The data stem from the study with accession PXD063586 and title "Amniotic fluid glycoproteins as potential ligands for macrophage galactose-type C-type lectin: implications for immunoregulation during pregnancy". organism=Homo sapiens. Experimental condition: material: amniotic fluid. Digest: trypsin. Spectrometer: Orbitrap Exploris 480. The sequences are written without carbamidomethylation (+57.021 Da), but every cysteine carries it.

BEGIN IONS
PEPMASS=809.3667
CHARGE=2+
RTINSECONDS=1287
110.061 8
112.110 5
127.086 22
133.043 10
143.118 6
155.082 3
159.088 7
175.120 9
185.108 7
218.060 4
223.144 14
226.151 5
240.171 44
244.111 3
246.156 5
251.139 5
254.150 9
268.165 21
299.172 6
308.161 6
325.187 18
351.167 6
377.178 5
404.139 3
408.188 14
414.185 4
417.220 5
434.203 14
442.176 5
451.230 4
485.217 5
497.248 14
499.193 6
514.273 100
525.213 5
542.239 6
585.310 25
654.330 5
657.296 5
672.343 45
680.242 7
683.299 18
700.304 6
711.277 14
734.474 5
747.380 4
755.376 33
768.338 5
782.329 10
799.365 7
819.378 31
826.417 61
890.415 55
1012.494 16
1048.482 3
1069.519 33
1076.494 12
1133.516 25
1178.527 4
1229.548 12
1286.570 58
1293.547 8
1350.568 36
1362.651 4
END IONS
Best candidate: [Delta:H(2)C(2)]-QLGCGWAM[Oxidation]SAPGNAR (good, 90%)
Share of listed intensity explained: 78%
Species: Homo sapiens
Neutral mass: 1616.719 Da
Fragment matches:
127.086	a1
133.043	C(cam) immonium
155.082	b1
175.120	y1
218.060	internal GC
240.171	a2
246.156	y2
251.139	b2-NH3
268.165	b2
308.161	b3-NH3
325.187	b3
404.139	internal CGW
417.220	y4
485.217	b4
497.248	y5-NH3
514.273	y5
525.213	b5-NH3
542.239	b5
585.310	y6
654.330	y7-H2O
672.343	y7
755.376	y8-CH4SO
782.329	b7-NH3
819.378	y8
826.417	y9-CH4SO
890.415	y9
1012.494	y10-CH4SO
1069.519	y11-CH4SO
1076.494	y10
1133.516	y11
1229.548	y12-CH4SO
1286.570	y13-CH4SO
1293.547	y12
1350.568	y13